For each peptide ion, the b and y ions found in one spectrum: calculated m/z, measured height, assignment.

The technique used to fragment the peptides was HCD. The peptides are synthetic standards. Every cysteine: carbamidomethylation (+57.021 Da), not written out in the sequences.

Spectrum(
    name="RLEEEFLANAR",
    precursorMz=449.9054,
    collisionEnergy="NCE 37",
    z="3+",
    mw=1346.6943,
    x=[175.119, 246.156, 270.192, 360.199, 399.235, 431.236, 528.278, 544.320, 657.320, 691.389, 804.389, 820.431, 917.473],
    i=[21, 8, 7, 24, 19, 100, 33, 44, 87, 9, 28, 1, 2],
    assignment=["y1", "y2", "b2", "y3", "b3", "y4", "b4", "y5", "b5", "y6", "b6", "y7", "b7"]
)

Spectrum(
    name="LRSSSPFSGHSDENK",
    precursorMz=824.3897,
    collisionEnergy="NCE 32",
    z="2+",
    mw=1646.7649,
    x=[147.113, 261.156, 270.192, 390.198, 505.225, 528.765, 531.289, 572.281, 592.257, 629.794, 694.315, 729.316, 751.337, 775.410, 786.338, 862.442, 919.463, 1056.522, 1117.491, 1143.554, 1258.581, 1378.587, 1387.624],
    i=[41, 65, 24, 33, 35, 35, 62, 37, 59, 82, 82, 38, 80, 56, 28, 32, 100, 78, 40, 20, 80, 26, 36],
    assignment=["y1", "y2", "b2", "y3", "y4", "b10 2+", "b5", "b11 2+", "y5", "b12 2+", "b13 2+", "y6", "b14 2+", "b7", "y7", "b8", "b9", "b10", "y10", "b11", "b12", "y13", "b13"]
)

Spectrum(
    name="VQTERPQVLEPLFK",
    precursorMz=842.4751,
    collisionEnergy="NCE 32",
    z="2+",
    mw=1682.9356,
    x=[147.113, 228.134, 294.181, 407.265, 420.222, 469.756, 504.318, 526.298, 590.820, 614.326, 633.361, 639.346, 711.378, 746.445, 839.437, 938.505, 1051.589, 1070.625, 1180.632, 1390.769, 1456.816, 1537.837],
    i=[34, 21, 73, 5, 3, 12, 67, 9, 21, 10, 4, 8, 4, 4, 10, 12, 15, 8, 100, 28, 5, 9],
    assignment=["y1", "b2", "y2", "y3", "b7 2+", "b8 2+", "y4", "b9 2+", "b10 2+", "b5", "y5", "b11 2+", "b6", "y6", "b7", "b8", "b9", "y9", "b10", "b12", "y12", "b13"]
)